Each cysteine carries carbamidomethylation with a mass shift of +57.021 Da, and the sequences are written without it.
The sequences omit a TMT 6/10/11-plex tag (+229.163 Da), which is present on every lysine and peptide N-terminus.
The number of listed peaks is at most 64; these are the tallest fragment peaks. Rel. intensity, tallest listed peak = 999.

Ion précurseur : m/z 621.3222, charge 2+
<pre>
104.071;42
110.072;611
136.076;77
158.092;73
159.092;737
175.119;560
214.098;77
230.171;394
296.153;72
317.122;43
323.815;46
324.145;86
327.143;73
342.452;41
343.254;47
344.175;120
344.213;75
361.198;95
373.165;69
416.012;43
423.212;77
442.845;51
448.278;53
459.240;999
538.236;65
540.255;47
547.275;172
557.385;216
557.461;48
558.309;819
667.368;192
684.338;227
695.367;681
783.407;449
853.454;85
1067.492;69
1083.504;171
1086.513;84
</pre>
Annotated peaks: 175.119 y1 | 361.198 y2 | 547.275 y3 | 684.338 y4 | 783.407 y5 | 344.213 b1 | 459.240 b2 | 558.309 b3 | 695.367 b4 | 158.092 y1-NH3 | 344.175 y2-NH3 | 667.368 a4 | 296.153 int HW-CO | 324.145 int HW | 373.165 int WW | 423.212 int VHW | 110.072 H immonium | 159.092 W immonium | 230.171 cleaved tag
ID: NDVHWWR
Match confidence: confident
Other contenders: none in contention
Mods: only the fixed ones; Elemental formula: C55[13C]4H81N16[15N]O13; Calculated monoisotopic mass: 1240.6304 Da; Matched intensity: 82%; Backbone bonds with an ion: 6 of 6; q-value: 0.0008; From protein: Tyrosine-protein kinase Tec (TEC, P42680); Residues: 212-218; Species: Homo sapiens; Residues whose order the peaks leave open: none

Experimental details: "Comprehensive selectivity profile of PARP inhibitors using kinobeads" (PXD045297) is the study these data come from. The sample is from Homo sapiens. Recorded for this sample: material: lysate mix of HEK293, K-562, HepG2 cells and placenta; method: kinobeads pull-down, TMT labelled. The proteins underwent trypsin digestion.